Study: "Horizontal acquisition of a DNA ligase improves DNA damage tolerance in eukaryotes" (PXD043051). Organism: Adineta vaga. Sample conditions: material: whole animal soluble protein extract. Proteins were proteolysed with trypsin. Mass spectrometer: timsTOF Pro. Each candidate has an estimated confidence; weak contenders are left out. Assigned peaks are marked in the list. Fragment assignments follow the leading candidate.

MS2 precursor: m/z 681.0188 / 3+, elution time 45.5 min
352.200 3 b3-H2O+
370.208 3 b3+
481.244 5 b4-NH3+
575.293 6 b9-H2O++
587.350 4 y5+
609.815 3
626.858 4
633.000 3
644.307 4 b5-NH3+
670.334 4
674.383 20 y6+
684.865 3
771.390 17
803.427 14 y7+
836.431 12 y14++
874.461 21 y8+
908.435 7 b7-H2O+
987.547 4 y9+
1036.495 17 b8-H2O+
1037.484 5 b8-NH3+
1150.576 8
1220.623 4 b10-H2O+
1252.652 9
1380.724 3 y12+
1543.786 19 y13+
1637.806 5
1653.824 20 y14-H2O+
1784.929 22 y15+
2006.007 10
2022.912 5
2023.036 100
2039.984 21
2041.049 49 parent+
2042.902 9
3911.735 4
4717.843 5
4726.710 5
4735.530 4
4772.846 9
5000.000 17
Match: QQIQYQHQIAESDALLR (99%)
Formula: C88H141N27O29
Mass error: -2.1 ppm
Share of listed intensity explained: 50%
Cleavages seen: 9 of 16
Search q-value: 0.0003
Measured neutral mass: 2040.035 Da
Order not fixed by the main ion series: Q6-Q8, D13-R17